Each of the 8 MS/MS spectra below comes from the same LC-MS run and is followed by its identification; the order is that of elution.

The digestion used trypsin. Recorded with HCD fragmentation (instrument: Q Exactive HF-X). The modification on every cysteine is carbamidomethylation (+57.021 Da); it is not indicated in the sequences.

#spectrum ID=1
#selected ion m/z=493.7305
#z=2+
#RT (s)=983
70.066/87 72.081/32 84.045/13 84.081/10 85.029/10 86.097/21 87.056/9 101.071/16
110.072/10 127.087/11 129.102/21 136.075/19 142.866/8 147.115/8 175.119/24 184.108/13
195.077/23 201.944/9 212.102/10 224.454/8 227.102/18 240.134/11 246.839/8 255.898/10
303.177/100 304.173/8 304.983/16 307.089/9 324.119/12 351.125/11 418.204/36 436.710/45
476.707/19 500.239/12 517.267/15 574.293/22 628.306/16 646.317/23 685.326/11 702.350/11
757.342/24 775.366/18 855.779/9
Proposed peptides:
1. NPEEVDQR (99%)
PTMs: none | Observed mass: 985.446 Da
Peak labels:
175.119 → y1
303.177 → y2
418.204 → y3
517.267 → y4
646.317 → y5
775.366 → y6
436.710 → y7²⁺
212.102 → b2
500.239 → y4-NH3
628.306 → y5-H2O
757.342 → y6-H2O
195.077 → b2-NH3
324.119 → b3-NH3
87.056 → a1
184.108 → a2
227.102 → PE internal
70.066 → imm. P
72.081 → imm. V
84.045 → imm. E-H2O
101.071 → imm. Q

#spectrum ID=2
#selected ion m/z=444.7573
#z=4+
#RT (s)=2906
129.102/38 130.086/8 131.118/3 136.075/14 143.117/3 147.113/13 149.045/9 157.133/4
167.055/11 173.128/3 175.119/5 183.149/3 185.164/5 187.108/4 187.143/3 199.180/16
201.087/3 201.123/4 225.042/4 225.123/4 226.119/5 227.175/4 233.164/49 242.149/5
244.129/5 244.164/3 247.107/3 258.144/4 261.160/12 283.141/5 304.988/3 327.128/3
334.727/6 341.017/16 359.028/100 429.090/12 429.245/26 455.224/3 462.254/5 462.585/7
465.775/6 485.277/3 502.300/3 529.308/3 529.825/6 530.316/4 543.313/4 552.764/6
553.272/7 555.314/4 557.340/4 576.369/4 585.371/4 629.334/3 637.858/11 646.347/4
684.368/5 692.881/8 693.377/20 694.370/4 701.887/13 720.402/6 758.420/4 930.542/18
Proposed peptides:
1. IFIQTDKPIYKPGQK (99%)
PTMs: none | Observed mass: 1775.000 Da
Peak labels:
147.113 → y1
429.245 → y4
557.340 → y5
720.402 → y6
930.542 → y8
465.775 → y8²⁺
529.825 → y9²⁺
637.858 → y11²⁺
701.887 → y12²⁺
261.160 → b2
502.300 → b4
129.102 → y1-H2O
130.086 → y1-NH3
258.144 → y2-NH3
692.881 → y12-H2O²⁺
693.377 → y12-NH3²⁺
485.277 → b4-NH3
233.164 → a2
283.141 → PGQ internal
136.075 → imm. Y

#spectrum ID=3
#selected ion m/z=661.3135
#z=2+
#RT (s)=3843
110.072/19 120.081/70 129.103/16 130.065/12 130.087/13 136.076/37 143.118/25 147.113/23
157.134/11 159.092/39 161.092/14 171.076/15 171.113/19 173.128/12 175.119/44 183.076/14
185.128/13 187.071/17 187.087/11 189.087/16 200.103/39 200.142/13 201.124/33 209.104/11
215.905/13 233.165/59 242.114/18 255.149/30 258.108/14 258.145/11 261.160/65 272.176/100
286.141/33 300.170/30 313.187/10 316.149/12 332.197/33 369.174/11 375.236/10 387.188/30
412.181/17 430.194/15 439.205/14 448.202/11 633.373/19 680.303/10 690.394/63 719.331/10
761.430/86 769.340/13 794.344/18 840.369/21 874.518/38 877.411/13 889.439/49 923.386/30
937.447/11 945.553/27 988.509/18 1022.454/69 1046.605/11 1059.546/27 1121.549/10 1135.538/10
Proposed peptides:
1. WIVENFENDR (99%)
PTMs: none | Observed mass: 1320.612 Da
Peak labels:
175.119 → y1
680.303 → y5
794.344 → y6
923.386 → y7
1022.454 → y8
1135.538 → y9
300.170 → b2
272.176 → a2
120.081 → imm. F
159.092 → imm. W

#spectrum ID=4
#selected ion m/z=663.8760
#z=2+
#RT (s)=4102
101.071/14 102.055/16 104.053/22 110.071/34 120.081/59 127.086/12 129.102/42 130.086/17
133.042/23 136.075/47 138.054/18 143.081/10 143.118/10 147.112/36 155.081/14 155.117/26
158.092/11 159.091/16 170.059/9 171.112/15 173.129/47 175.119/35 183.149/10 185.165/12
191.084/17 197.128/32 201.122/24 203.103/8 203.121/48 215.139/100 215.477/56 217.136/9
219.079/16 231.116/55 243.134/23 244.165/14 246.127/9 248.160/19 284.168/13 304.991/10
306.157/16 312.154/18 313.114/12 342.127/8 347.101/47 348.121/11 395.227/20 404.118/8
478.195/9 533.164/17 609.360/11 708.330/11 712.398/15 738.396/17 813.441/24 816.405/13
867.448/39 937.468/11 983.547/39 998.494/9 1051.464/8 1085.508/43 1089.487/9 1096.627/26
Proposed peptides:
1. VMIGLTLVDTHK (99%)
PTMs: none | Observed mass: 1325.737 Da
Peak labels:
147.112 → y1
284.168 → y2
712.398 → y6
813.441 → y7
983.547 → y9
1096.627 → y10
231.116 → b2
129.102 → y1-H2O
130.086 → y1-NH3
203.121 → a2
104.053 → imm. M
110.071 → imm. H

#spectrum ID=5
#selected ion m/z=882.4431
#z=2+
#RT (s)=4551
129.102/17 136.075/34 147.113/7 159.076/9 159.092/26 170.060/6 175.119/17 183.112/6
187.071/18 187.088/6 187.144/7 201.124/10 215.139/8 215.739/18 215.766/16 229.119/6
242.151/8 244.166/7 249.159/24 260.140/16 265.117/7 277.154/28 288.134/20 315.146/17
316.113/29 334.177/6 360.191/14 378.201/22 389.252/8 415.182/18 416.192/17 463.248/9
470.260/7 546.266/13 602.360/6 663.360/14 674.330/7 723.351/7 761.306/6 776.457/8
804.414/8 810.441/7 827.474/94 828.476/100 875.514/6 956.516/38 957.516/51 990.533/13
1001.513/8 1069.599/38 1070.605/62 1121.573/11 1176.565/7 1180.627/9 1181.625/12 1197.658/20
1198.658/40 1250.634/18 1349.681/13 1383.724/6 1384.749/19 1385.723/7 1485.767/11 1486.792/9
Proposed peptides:
1. GEEVVEMDVISLGTGTK (99%)
PTMs: none | Observed mass: 1762.872 Da
Peak labels:
147.113 → y1
463.248 → y5
663.360 → y7
776.457 → y8
875.514 → y9
990.533 → y10
1121.573 → y11
1250.634 → y12
1349.681 → y13
187.071 → b2
316.113 → b3
415.182 → b4
129.102 → y1-H2O
159.076 → a2

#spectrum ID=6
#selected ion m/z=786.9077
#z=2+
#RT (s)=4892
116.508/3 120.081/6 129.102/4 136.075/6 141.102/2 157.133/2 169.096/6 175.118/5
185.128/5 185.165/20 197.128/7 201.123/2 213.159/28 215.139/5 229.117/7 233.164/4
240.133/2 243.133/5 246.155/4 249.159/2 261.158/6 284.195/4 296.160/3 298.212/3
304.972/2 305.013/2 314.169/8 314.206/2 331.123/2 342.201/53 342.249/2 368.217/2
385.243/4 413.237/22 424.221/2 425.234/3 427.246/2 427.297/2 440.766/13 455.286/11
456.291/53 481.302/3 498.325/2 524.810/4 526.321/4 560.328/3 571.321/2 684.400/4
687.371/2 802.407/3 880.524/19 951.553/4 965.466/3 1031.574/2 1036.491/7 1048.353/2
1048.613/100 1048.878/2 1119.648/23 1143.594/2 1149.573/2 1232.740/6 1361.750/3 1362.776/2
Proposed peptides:
1. LFYIAYDAIAADAR (90%)
PTMs: none | Observed mass: 1571.801 Da
Peak labels:
175.118 → y1
246.155 → y2
687.371 → y7
802.407 → y8
965.466 → y9
1036.491 → y10
1149.573 → y11
261.158 → b2
424.221 → b3
233.164 → a2
120.081 → imm. F
136.075 → imm. Y

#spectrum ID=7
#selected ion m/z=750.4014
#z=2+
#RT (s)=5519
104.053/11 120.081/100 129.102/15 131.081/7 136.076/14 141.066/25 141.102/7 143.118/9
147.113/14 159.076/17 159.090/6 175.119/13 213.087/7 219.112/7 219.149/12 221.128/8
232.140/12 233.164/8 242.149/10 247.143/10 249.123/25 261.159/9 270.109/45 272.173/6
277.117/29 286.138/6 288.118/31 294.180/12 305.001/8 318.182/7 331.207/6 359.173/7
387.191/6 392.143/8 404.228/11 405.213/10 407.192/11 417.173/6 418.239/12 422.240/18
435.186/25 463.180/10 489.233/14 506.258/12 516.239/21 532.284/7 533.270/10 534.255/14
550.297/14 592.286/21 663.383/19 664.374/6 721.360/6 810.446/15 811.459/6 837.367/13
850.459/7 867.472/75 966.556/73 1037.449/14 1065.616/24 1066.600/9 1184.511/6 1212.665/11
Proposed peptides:
1. GTEFVVGFLQQFK (99%)
PTMs: none | Observed mass: 1498.788 Da
Peak labels:
147.113 → y1
294.180 → y2
422.240 → y3
550.297 → y4
663.383 → y5
810.446 → y6
867.472 → y7
1065.616 → y9
1212.665 → y10
159.076 → b2
288.118 → b3
435.186 → b4
534.255 → b5
129.102 → y1-H2O
404.228 → y3-H2O
405.213 → y3-NH3
532.284 → y4-H2O
533.270 → y4-NH3
141.066 → b2-H2O
270.109 → b3-H2O
417.173 → b4-H2O
516.239 → b5-H2O
131.081 → a2
407.192 → a4
506.258 → a5
219.149 → FV-CO internal
233.164 → FL-CO internal
242.149 → LQ internal
247.143 → FV internal
249.123 → EF-CO internal
261.159 → FL internal
277.117 → EF internal
318.182 → GFL internal
120.081 → imm. F

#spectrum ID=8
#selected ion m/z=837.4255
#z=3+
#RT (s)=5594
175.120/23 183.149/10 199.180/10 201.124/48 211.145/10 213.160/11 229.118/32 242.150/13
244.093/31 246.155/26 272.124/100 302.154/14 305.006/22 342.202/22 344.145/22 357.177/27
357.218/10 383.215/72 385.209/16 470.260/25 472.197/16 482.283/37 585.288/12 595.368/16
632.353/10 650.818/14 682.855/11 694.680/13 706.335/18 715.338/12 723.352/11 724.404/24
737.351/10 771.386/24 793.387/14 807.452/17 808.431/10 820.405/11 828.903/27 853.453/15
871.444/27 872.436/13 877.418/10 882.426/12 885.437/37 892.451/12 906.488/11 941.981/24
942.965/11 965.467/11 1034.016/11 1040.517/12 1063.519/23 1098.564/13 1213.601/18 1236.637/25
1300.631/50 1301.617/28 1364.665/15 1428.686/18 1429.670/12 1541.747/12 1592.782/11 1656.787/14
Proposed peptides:
1. GVDLDQLLDLQSDNLM[Oxidation]ELVHAR (99%)
PTMs: oxidation on M16 | Observed mass: 2509.255 Da
Peak labels:
175.120 → y1
246.155 → y2
383.215 → y3
482.283 → y4
595.368 → y5
724.404 → y6
871.444 → y7
1098.564 → y9
1213.601 → y10
1300.631 → y11
650.818 → y11²⁺
1428.686 → y12
1541.747 → y13
771.386 → y13²⁺
1656.787 → y14
828.903 → y14²⁺
885.437 → y15²⁺
941.981 → y16²⁺
1063.519 → y18²⁺
272.124 → b3
385.209 → b4
1236.637 → y11-CH4SO
706.335 → y12-NH3²⁺
820.405 → y14-NH3²⁺
201.124 → DL-CO internal
213.160 → LV internal
229.118 → DL internal
242.150 → QL internal
244.093 → DQ internal
342.202 → LLD internal
344.145 → DLD internal
357.177 → LDQ internal
470.260 → LDQL internal